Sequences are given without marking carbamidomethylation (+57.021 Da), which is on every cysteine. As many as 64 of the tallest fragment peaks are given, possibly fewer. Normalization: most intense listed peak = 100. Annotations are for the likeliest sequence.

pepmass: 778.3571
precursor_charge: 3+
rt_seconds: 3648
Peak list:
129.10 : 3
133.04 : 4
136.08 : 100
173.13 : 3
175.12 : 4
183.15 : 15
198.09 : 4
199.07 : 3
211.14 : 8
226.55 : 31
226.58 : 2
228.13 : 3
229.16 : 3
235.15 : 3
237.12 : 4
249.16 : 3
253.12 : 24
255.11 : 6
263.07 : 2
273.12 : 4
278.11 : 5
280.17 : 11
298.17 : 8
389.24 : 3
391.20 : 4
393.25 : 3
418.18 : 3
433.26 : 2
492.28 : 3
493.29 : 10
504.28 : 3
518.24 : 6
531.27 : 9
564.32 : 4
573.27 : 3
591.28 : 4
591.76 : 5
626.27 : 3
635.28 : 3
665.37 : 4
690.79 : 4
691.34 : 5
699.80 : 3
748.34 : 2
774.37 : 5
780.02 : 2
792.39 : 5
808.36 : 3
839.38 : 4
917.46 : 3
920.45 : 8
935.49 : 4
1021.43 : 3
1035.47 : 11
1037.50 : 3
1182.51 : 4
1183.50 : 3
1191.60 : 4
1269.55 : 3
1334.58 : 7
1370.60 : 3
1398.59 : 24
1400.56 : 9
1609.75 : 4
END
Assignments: 253.12 = y2 +YA, 935.49 = y10, 433.26 = b3 +IYR, 691.34 = b5 +EE, 792.39 = b6 +T, 920.45 = b7 +Q, 1035.47 = b8 +D, 518.24 = b8 2+, 1182.51 = b9 +M(+15.99), 591.76 = b9 2+, 1269.55 = b10 +S, 635.28 = b10 2+, 1398.59 = b11 +E, 699.80 = b11 2+, 917.46 = y10-H2O, 774.37 = b6-H2O, 626.27 = b10-H2O 2+, 1334.58 = b11-CH4SO, 690.79 = b11-H2O 2+, 839.38 = b14-H2O 2+, 249.16 = a2, 1370.60 = a11, 183.15 = internal PI-CO, 211.14 = internal PI, 228.13 = internal IGG, 263.07 = internal DM(+15.99), 273.12 = internal GGGT, 280.17 = internal PIS-H2O, 298.17 = internal PIS, 136.08 = immonium Y
Top candidate: IYREETQDM(+15.99)SEPISIGGGTYA
ID confidence: high
Modified residues: oxidation on M9
Formula: C99H153N25O38S
Precursor mass error: -1.5 ppm
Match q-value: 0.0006
Observed mass: 2332.049 Da

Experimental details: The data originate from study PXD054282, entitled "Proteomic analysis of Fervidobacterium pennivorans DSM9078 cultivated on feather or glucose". Organism: Fervidobacterium pennivorans DSM 9078. Sample conditions: strain: DSM 9078; genome: CP003260. The proteins had been digested by trypsin. Recorded on Orbitrap Exploris 480.